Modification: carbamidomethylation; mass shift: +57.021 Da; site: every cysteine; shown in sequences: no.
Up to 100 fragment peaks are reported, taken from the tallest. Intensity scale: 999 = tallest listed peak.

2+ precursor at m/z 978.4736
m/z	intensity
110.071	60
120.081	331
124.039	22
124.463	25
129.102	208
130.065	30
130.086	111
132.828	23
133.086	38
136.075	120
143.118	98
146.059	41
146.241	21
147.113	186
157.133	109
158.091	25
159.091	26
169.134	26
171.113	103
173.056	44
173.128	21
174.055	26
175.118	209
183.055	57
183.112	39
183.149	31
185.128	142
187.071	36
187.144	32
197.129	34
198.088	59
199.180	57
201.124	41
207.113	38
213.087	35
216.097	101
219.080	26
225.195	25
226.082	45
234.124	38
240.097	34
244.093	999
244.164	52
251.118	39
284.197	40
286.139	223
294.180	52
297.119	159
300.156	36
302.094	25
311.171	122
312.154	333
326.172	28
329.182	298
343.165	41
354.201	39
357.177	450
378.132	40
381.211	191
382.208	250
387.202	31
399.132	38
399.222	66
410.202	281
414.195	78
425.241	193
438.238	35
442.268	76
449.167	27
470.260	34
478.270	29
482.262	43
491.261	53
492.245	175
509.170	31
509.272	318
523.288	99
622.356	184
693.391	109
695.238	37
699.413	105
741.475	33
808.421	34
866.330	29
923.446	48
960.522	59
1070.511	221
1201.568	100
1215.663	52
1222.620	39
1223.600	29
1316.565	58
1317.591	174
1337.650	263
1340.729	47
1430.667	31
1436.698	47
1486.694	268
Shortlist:
  GDALLGLDMFDDAIQSFK | 0.99
Molecular formula: C87H134N20O29S
Error: -1.0 ppm
Intensity explained: 57%
Bond coverage: 14 of 17
Observed mass: 1954.933 Da
Order not shown by the fragments: G1-D2, G6-D8
Annotation: imm F 120.081, y1-H2O 129.102, y1-NH3 130.086, internal LG-CO 143.118, y1 147.113, internal AL-CO 157.133, internal LG 171.113, b2 173.056, internal AL 185.128, internal DA 187.071, a3 216.097, b3-H2O 226.082, b3 244.093, internal LLG 284.197, internal GLD 286.139, y2 294.180, internal DAL 300.156, a4 329.182, b4 357.177, internal FDD 378.132, y3 381.211, internal LGLD 399.222, a5 442.268, internal FDDA 449.167, b5 470.260, y4-H2O 491.261, y4-NH3 492.245, internal DMFD 509.170, y4 509.272, y5 622.356, y6 693.391, y7 808.421, y8 923.446, y9 1070.511, y10 1201.568, y13 1486.694

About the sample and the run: The study's record names Spodoptera frugiperda and Trichoplusia ni. Conditions of this sample: strain: Sf21; material: cells; extract: tryptic peptides, high pH reversed-phase prefractionated; method: MaxQuant Andromeda peak list, HCD FTMS. Enzyme used for proteolysis: trypsin. Note that fragments of known charge are reported as if singly charged.